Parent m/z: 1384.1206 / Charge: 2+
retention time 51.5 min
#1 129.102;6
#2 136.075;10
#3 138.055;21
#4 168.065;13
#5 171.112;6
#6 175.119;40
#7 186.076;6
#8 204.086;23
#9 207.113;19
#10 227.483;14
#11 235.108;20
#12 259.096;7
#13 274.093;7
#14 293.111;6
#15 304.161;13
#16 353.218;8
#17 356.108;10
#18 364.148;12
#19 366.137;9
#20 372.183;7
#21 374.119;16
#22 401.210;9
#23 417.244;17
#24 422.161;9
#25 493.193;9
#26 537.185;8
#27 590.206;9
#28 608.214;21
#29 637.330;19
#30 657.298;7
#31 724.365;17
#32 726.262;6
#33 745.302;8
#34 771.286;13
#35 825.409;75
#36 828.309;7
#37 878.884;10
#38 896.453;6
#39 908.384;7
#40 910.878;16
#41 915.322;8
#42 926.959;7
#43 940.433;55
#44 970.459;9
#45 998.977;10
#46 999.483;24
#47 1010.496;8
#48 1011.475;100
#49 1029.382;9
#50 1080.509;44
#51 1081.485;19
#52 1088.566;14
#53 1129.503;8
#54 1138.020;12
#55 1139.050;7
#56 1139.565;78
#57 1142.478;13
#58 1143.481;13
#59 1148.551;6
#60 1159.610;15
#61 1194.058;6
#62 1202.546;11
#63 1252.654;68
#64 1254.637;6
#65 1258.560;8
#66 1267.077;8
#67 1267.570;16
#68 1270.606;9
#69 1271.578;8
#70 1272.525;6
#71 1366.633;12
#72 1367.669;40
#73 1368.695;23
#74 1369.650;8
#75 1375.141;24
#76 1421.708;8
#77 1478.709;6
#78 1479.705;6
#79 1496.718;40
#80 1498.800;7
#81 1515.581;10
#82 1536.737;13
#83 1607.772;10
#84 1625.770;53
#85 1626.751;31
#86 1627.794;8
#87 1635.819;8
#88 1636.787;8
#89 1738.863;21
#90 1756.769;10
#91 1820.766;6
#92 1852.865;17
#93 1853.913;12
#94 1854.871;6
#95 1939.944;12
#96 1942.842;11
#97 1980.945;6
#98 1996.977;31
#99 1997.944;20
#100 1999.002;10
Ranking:
* AYEEDYGSNLEEDIKADTSGYLER 99%
Modified residues: none | Molecular formula: C118H175N29O48 | Monoisotopic mass: 2766.2144 Da | Precursor error: +4.4 ppm | Explained intensity: 69% | Precursor neutral mass: 2766.227 Da
Peak labels:
175.119 y1
304.161 y2
417.244 y3
637.330 y5
724.365 y6
825.409 y7
940.433 y8
1011.475 y9
1139.565 y10
1252.654 y11
1367.669 y12
1496.718 y13
1625.770 y14
1738.863 y15
1852.865 y16
926.959 y16 2+
1939.944 y17
970.459 y17 2+
1996.977 y18
998.977 y18 2+
1080.509 y19 2+
1138.020 y20 2+
1202.546 y21 2+
1267.077 y22 2+
235.108 b2
364.148 b3
493.193 b4
608.214 b5
771.286 b6
828.309 b7
915.322 b8
1029.382 b9
1142.478 b10
1515.581 b13
1756.769 b15
878.884 b15 2+
1942.842 b17
1478.709 y13-H2O
1479.705 y13-NH3
1607.772 y14-H2O
1129.503 y20-NH3 2+
1258.560 y22-NH3 2+
590.206 b5-H2O
207.113 a2
293.111 internal-YE
356.108 internal-EED-H2O
374.119 internal-EED
537.185 internal-YEED
136.075 immonium Y
999.483 y18 2+ iso1
1143.481 b10 iso1
1267.570 y22 2+ iso1

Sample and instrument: Organism of origin: Bos taurus. Sample conditions: strain: Holstein; material: rumen epithelium. Digested with trypsin. Instrument and fragmentation method: Q Exactive HF, HCD.